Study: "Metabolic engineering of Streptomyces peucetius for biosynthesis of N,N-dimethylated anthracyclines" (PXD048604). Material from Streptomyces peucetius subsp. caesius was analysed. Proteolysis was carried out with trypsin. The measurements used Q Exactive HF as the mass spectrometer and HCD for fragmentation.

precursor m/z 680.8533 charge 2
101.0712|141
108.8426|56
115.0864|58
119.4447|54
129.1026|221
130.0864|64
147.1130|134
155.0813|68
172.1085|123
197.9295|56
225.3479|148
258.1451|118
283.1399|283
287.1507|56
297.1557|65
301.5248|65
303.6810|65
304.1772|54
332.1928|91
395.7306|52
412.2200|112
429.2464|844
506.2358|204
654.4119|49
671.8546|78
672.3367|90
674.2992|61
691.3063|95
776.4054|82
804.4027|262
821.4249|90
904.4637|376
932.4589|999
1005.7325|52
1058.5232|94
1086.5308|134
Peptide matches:
1. FRSDQGLQPGQK, firm
Chemical formula: C58H93N19O19; Theoretical neutral mass: 1359.6895 Da; Mass error: +1.9 ppm; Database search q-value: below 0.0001; Protein's organism: Streptomyces peucetius; Residues whose order the peaks leave open: F1-R2, S3-D4, Q5-L7
Ion assignments:
147.1130 → y1
332.1928 → y3
429.2464 → y4
304.1772 → b2
506.2358 → b4
804.4027 → b7
932.4589 → b8
1086.5308 → b10
129.1026 → y1-H2O
130.0864 → y1-NH3
258.1451 → y2-NH3
412.2200 → y4-NH3
287.1507 → b2-NH3
776.4054 → a7
904.4637 → a8
672.3367 → p-NH3²⁺
155.0813 → internal PG
283.1399 → internal QPG
101.0712 → imm. Q